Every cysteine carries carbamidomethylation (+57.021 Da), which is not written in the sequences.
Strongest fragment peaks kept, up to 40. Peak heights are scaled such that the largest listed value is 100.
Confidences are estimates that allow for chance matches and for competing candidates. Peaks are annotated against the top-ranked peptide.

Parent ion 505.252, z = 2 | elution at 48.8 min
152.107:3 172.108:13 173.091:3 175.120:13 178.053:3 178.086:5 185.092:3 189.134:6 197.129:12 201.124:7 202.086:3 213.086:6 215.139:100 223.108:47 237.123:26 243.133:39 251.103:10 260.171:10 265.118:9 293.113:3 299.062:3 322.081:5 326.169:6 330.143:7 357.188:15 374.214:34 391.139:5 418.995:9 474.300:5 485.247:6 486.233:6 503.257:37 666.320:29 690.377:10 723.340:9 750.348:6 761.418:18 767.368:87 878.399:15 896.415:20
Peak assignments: y1 189.134 | y2 260.171 | y3 374.214 | y4 503.257 | y5 666.320 | y6 767.368 | y7 896.415 | b2 243.133 | y1-NH3 172.108 | y3-NH3 357.188 | y4-H2O 485.247 | y4-NH3 486.233 | y6-NH3 750.348 | y7-H2O 878.399 | b3-H2O 326.169 | a2 215.139 | int TY-CO 237.123 | int TY 265.118 | int YE 293.113
Peptide call: LETYENAR[Methyl] (high, 90%)
Modified residues: methylation on R8 | Molecular formula: C43H68N12O16 | Bonds covered: 7 of 7 | Protein match: Pre-mRNA-processing factor 6 (Prpf6, Q91YR7) | Protein positions: 443-450 | Protein's organism: Mus musculus

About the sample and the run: Material from Mus musculus was analysed. The enzyme used for digestion was trypsin. Mass spectrometer: Q Exactive. Fragmentation method: HCD.